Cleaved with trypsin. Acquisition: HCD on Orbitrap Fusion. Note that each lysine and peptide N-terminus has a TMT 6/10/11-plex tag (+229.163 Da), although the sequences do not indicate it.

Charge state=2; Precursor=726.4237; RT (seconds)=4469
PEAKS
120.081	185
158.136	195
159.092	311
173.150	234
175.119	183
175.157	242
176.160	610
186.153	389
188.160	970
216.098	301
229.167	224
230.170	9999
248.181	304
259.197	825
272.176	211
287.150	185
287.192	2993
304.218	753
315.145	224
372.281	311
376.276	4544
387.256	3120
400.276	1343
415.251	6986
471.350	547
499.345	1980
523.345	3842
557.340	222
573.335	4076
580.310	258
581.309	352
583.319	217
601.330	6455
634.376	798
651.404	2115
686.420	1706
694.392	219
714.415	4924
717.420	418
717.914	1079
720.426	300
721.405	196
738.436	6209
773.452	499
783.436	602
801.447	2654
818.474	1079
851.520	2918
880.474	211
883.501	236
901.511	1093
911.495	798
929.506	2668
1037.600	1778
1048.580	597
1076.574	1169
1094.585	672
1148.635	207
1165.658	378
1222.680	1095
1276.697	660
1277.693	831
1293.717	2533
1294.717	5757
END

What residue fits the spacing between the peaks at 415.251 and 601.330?
Spacing 186.079 -> tryptophan (W), residue mass 186.079.

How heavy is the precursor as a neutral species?
Neutral mass: 1450.833 Da; formula: (m/z − 1.00728) × 2.

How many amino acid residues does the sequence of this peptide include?
Residues: 8.

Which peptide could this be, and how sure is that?
GQWLSQFK (prob. 99%)

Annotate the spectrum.
230.170 tag ion; 415.251 b2; 601.330 b3; 738.436 y4; 714.415 b4; 376.276 y1; 573.335 a3; 523.345 y2; 387.256 a2; 287.192 b1; 851.520 y5; 929.506 b6; 801.447 b5; 651.404 y3; 1037.600 y6; 686.420 a4; 1076.574 b7; 901.511 a6; 717.914 prec-NH3 2+; 259.197 a1; 634.376 y3-NH3; 911.495 b6-H2O; 783.436 b5-H2O; 1048.580 a7; 773.452 a5; 717.420 prec-H2O 2+; 1165.658 y7; 159.092 immonium W; 216.098 internal SQ; 720.426 y4-H2O; 315.145 internal QW; 583.319 b3-H2O; 1148.635 y7-NH3; 721.405 y4-NH3; 120.081 immonium F; 287.150 internal QW-CO